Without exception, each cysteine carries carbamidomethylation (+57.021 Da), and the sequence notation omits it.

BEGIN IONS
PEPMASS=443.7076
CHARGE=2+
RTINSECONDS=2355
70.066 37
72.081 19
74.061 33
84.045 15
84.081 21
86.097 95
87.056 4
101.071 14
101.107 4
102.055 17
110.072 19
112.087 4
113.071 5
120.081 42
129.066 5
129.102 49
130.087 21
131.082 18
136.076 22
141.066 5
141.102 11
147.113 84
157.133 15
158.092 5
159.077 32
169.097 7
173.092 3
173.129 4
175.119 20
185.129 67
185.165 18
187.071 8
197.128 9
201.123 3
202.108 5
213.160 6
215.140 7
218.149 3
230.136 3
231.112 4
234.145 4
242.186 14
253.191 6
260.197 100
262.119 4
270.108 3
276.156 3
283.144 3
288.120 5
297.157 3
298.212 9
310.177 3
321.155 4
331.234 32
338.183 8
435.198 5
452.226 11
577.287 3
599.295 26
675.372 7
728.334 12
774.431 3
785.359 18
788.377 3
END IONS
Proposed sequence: TGEFNYR - 0.99
Modifications: none
Chemical formula: C39H55N11O13
Calculated monoisotopic mass: 885.3981 Da
Mass error: +2.9 ppm
Matched intensity: 29%
Cleavages seen: 6 of 6
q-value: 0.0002
Taxon: Caenorhabditis elegans
Order not fixed by the main ion series: none
Assignments:
imm. F 120.081
a1 74.061
b2 159.077
y4 599.295
imm. Y 136.076
y1 175.119
y6 785.359
a2 131.082
imm. E 102.055
imm. E-H2O 84.045
y5 728.334
y3 452.226
y2 338.183
b3 288.120
y1-NH3 158.092
b2-H2O 141.066
parent-NH3++ 435.198
imm. R-NH3 112.087
y2-NH3 321.155
imm. N 87.056
b3-H2O 270.108

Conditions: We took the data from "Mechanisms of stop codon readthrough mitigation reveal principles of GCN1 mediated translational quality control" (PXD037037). Species listed for the study: Caenorhabditis elegans and Homo sapiens. Proteins were cut into peptides with trypsin. Acquired on Q Exactive HF with HCD.